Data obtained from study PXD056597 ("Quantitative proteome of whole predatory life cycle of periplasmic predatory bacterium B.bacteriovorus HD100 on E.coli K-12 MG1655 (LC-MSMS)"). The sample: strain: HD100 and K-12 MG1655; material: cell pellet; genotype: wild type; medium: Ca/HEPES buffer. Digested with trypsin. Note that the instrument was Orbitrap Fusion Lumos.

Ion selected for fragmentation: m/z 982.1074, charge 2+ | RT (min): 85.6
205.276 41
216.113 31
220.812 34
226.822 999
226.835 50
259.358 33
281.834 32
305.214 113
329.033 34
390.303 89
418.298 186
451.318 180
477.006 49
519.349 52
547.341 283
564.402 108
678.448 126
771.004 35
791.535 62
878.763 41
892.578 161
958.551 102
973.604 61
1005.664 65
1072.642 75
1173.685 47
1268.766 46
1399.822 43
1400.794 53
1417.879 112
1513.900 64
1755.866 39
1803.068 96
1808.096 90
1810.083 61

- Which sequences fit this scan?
  [TMTpro]-IEPNSLITLNLK[TMTpro] (firm, 99%)

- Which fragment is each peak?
  305.21 (intact tag), 390.30 (a1), 418.30 (b1), 451.32 (y1), 519.35 (a2), 547.34 (b2), 564.40 (y2), 678.45 (y3), 791.54 (y4), 892.58 (y5), 958.55 (b6), 973.60 (precursor-NH3^2), 1005.66 (y6), 1399.82 (b10)

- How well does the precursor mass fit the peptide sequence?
  With a calculated m/z of 982.1078, the error comes to -0.4 ppm.

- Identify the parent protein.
  FecR protein domain-containing protein (Bd2405, Q6MKI5), residues 99 to 110.